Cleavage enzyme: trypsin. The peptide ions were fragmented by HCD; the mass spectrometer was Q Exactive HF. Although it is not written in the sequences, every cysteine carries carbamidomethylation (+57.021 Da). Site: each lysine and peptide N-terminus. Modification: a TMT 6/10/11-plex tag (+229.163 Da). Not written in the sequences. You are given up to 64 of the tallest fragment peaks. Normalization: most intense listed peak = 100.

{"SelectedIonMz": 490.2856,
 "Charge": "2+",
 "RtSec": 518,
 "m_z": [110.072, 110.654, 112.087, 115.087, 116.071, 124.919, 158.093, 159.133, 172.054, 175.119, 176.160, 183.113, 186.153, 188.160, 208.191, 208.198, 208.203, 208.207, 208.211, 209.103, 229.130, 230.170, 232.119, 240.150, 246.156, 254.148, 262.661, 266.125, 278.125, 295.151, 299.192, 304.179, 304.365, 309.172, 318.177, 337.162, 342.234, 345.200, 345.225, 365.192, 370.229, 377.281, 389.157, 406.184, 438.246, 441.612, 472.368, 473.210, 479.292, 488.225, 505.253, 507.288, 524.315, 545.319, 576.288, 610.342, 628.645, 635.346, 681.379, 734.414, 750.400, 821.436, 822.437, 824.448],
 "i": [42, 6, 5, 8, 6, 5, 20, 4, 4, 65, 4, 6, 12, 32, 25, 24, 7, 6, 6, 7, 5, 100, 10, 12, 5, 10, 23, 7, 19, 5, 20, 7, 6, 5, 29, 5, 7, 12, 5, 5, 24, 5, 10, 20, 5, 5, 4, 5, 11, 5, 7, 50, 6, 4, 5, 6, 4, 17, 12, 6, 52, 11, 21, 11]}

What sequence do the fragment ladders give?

Precursor m/z 490.2856, charge 2+, neutral mass 978.557 Da.

Take water plus a proton (19.018) as the start and read the y series from the C-terminus:
y1 175.119: +156.101 = R
y2 246.156: +71.037 = A
y3 345.225: +99.069 = V
y5 610.342: +265.117 = tentatively H + Q, order unknown
y6 681.379: +71.037 = A
Taking the last y ion from MH+ leaves 298.18 = S(-18.01) with the terminal +229.16

b ions: N-terminus first, starting mass one proton (1.007):
b1 299.192: +298.185 = S(-18.01) with the terminal +229.16
b2 370.229: +71.037 = A
b3 507.288: +137.059 = H
b4 635.346: +128.058 = Q
b5 734.414: +99.068 = V
Remaining mass between the last b ion and MH+ - H2O: 227.14 = tentatively A + R, or L/I + N, or Q + V, order unknown

Answer: the peptide is S[Dehydrated]AHQVAR, with calculated mass 978.556 Da.

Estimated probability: 90%
Labelled peaks:
- immonium H, 110.072
- immonium R-NH3, 112.087
- y1-NH3+, 158.093
- y1+, 175.119
- y2-NH3+, 229.130
- whole tag, 230.170
- y2+, 246.156
- b1+, 299.192
- b4-H2O++, 309.172
- b4++, 318.177
- int. AHQ, 337.162
- a2+, 342.234
- y3+, 345.225
- int. HQV, 365.192
- b2+, 370.229
- a3+, 479.292
- b3+, 507.288
- y5+, 610.342
- b4+, 635.346
- y6+, 681.379
- b5+, 734.414